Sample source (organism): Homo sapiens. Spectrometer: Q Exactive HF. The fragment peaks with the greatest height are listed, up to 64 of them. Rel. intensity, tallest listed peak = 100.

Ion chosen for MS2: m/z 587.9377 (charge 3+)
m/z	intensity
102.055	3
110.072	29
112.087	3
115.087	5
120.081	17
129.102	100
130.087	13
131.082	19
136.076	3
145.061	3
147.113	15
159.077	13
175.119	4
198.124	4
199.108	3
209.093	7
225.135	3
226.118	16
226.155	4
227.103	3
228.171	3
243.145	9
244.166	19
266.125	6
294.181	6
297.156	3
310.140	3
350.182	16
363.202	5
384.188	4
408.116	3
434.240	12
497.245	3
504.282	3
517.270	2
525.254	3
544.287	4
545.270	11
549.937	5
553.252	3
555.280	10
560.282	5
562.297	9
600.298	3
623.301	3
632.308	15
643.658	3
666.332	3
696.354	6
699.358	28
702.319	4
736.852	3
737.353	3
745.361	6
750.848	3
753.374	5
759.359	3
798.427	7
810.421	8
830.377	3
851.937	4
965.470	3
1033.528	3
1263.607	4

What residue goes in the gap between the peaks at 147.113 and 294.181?
Here the gap is 147.068, a match for phenylalanine (F) with its residue mass of 147.068.

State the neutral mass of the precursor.
Subtract 1.00728 from the m/z and multiply the result by 3: 1760.791 Da.

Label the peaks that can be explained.
y1 +K	147.113
y2 +F	294.181
b2 +SA	159.077
b6	545.270
b10	965.470
y1-H2O	129.102
y1-NH3	130.087
y3-H3PO4	363.202
y4-H3PO4	434.240
y5-H3PO4	562.297
y6-H3PO4	699.358
y6-H3PO4(2+)	350.182
y7-H3PO4	798.427
y10-H3PO4(2+)	560.282
y12-H3PO4	1263.607
y13-H3PO4(2+)	696.354
y14-H3PO4(2+)	753.374
b4-NH3	384.188
b15-H3PO4(2+)	759.359
a2	131.082
a6	517.270
prec-H3PO4(3+)	555.280
int SG	145.061
int NK	243.145
int HQ	266.125
immonium H	110.072
immonium F	120.081

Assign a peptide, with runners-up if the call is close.
SANKSGSSFVHQAS(ph)FK
Confidence in the match: confident, 99%

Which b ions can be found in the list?
b2, b6 and b10.

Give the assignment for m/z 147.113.
The m/z 147.113 peak is y1, meaning the last residue (K), charge 1+.